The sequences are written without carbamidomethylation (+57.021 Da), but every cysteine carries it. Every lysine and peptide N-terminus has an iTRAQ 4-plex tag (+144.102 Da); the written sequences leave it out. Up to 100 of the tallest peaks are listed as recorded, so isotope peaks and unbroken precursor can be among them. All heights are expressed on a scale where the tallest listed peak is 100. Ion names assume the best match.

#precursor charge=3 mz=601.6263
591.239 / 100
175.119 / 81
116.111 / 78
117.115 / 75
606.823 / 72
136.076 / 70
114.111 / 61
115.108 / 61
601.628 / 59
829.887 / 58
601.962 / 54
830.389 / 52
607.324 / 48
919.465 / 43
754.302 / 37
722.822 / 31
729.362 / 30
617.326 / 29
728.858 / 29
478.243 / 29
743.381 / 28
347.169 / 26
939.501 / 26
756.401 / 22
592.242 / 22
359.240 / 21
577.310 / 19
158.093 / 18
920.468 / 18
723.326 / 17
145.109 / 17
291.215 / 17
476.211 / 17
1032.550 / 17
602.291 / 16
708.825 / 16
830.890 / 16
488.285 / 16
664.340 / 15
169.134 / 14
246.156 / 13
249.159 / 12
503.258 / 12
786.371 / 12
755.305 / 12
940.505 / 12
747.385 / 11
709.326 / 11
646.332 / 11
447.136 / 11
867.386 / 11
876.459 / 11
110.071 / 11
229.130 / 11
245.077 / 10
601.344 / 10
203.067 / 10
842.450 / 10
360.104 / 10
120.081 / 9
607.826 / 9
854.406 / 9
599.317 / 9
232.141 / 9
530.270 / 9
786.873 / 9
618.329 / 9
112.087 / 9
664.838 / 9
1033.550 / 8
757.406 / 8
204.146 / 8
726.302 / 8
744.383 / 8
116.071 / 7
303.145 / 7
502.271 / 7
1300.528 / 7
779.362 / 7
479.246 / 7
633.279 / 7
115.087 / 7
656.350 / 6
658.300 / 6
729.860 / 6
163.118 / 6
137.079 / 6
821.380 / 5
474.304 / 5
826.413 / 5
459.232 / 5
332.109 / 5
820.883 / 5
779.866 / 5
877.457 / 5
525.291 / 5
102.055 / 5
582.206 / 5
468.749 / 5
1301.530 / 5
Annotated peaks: 591.239 is b4, 175.119 is y1, 116.111 is tag reporter, 117.115 is tag reporter, 606.823 is y9++, 136.076 is Imm-Y, 114.111 is tag reporter, 115.108 is tag reporter, 601.628 is p+++, 601.962 is p+++ isotope, 607.324 is y9++ isotope, 919.465 is y7-NH3, 754.302 is b5, 722.822 is b10++, 729.362 is y11++ isotope, 617.326 is y5, 728.858 is y11++, 347.169 is b2, 756.401 is y6-NH3, 592.242 is b4 isotope, 359.240 is y3, 158.093 is y1-NH3, 920.468 is y7-NH3 isotope, 723.326 is b10++ isotope, 145.109 is intact tag, 476.211 is b3, 1032.550 is y8-NH3, 602.291 is p+++ 2nd isotope, 488.285 is y4, 664.340 is y10++, 246.156 is y2, 786.371 is y12++, 755.305 is b5 isotope, 867.386 is b6, 229.130 is y2-NH3, 245.077 is int(DE), 360.104 is int(DED), 607.826 is y9++ 2nd isotope, 599.317 is y5-H2O, 232.141 is b1, 786.873 is y12++ isotope, 618.329 is y5 isotope, 112.087 is Imm-R-NH3, 664.838 is y10++ isotope, 1033.550 is y8-NH3 isotope, 757.406 is y6-NH3 isotope, 204.146 is a1, 726.302 is a5, 779.362 is b11++, 658.300 is b9++, 729.860 is y11++ 2nd isotope, 137.079 is Imm-Y isotope, 779.866 is b11++ isotope, 525.291 is y8++, 102.055 is Imm-E, 468.749 is y7++
Proposed sequence: SDEDYLYREELAR, probability 0.99
Mods: only the fixed ones; Calculated monoisotopic mass: 1801.8604 Da; Share of listed intensity explained: 72%; From protein: NADPH--cytochrome P450 reductase (Por, P37040)

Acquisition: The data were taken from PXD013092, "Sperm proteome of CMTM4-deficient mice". Organism of origin: Mus musculus. Conditions of this sample: material: sperm; itraq mix: Cmtm4 knockout and wild type. The protease used was trypsin. Source instrument: Q Exactive.